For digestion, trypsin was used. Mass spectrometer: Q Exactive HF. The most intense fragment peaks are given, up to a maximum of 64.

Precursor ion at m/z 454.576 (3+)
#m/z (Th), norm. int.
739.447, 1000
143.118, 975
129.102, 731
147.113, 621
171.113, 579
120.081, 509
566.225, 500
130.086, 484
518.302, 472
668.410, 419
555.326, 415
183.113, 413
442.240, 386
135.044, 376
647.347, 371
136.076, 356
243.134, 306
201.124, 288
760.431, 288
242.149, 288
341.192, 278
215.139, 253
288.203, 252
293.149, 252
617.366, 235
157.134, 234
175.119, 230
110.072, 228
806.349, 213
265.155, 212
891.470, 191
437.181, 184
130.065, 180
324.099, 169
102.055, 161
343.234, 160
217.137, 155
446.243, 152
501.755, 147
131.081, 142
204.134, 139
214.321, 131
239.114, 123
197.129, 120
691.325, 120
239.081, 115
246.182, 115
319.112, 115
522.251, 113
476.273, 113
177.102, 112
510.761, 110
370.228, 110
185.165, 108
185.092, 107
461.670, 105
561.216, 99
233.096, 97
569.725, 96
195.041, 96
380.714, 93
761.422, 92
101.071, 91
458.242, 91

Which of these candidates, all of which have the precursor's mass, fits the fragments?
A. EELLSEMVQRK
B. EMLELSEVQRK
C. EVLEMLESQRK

EVLEMLESQRK, choice C. b and y ions matched in the spectrum: 1 for A, 1 for B and 8 for C.

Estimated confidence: 99%
Ion assignments:
* 147.11 = y1+
* 518.30 = y4+
* 647.35 = y5+
* 760.43 = y6+
* 380.71 = y6++
* 891.47 = y7+
* 446.24 = y7++
* 510.76 = y8++
* 129.10 = y1-H2O+
* 130.09 = y1-NH3+
* 501.76 = y8-H2O++
* 102.06 = a1+
* 201.12 = a2+
* 101.07 = Q immonium